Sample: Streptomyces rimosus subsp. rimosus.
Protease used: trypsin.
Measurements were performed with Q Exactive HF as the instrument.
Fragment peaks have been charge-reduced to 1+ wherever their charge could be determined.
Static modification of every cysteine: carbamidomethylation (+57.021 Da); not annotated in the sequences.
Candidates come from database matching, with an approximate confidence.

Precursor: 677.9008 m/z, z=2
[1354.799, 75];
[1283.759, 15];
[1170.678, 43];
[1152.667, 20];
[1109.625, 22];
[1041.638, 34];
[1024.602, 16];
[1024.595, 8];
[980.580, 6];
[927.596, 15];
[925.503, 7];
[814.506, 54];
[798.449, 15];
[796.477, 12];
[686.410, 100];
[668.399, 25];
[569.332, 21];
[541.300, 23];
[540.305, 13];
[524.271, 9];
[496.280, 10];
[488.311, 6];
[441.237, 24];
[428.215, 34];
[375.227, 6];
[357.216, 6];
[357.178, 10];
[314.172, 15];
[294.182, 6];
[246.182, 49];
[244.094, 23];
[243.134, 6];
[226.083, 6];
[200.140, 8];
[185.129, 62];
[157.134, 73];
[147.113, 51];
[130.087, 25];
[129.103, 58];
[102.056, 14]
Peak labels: 147.113 y1 +K, 246.182 y2 +V, 375.227 y3 +E, 488.311 y4 +L, 686.410 y6 +PT, 814.506 y7 +K, 927.596 y8 +I, 1041.638 y9 +N, 1170.678 y10 +E, 1283.759 y11 +L, 185.129 b2 +AL, 314.172 b3 +E, 428.215 b4 +N, 541.300 b5 +I, 980.580 b9, 1109.625 b10 +E, 129.103 y1-18, 130.087 y1-17, 357.216 y3-18, 668.399 y6-18, 1024.602 y9-17, 1152.667 y10-18, 524.271 b5-17, 157.134 a2, 1354.799 precursor, 226.083 internal-EN-18, 243.134 internal-LE, 244.094 internal-EN, 357.178 internal-LEN, 441.237 internal-PTLE, 540.305 internal-PTLEV, 102.056 imm E
Matches:
1. ALENIKPTLEVK (firm)
PTMs: none
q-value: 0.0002
Protein: Small ribosomal subunit protein uS7 (rpsG, A0ABY3Z3I8)
Species: Streptomyces rimosus
Order not fixed by the main ion series: P7-T8